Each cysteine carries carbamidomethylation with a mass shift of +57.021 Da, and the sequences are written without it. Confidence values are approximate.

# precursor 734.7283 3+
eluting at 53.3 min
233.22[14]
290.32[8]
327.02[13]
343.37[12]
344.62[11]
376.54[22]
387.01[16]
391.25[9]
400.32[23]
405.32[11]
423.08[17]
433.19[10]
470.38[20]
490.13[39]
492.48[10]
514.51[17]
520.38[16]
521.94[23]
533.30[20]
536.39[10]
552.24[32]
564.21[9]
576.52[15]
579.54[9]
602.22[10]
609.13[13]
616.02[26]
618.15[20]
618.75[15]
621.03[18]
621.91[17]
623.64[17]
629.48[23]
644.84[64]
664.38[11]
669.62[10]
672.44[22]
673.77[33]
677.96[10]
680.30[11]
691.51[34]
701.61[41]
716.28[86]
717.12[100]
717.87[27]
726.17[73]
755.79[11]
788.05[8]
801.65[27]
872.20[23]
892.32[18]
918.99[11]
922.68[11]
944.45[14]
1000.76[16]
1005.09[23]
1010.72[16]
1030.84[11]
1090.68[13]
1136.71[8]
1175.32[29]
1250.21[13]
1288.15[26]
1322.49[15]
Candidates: unidentified
Neutral mass: 2201.163 Da

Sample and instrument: Species in the dataset: Acetobacterium wieringae and Anaerotignum neopropionicum DSM 3847. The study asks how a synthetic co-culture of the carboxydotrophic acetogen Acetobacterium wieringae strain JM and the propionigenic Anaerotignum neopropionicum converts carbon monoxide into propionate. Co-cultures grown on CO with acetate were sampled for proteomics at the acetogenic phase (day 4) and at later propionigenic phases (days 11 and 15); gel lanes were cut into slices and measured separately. Sample details: strain: Acetobacterium wieringae strain JM + Anaerotignum neopropionicum DSM 3847; material: cell pellet; treatment: carbon monoxide with 20 mM acetate; medium: basal medium with 1 mM formate, 0.1 g/L yeast extract, 20 mM acetate, CO/N2/CO2 (50:30:20) headspace; time: day 15; extract: SDS lysate, in-gel trypsin digest; fraction: gel slice 3. Proteolysis was carried out with trypsin. Instrument: LTQ Orbitrap; fragmentation: CID. Fragments were measured at unit resolution, so match them within 0.5 m/z.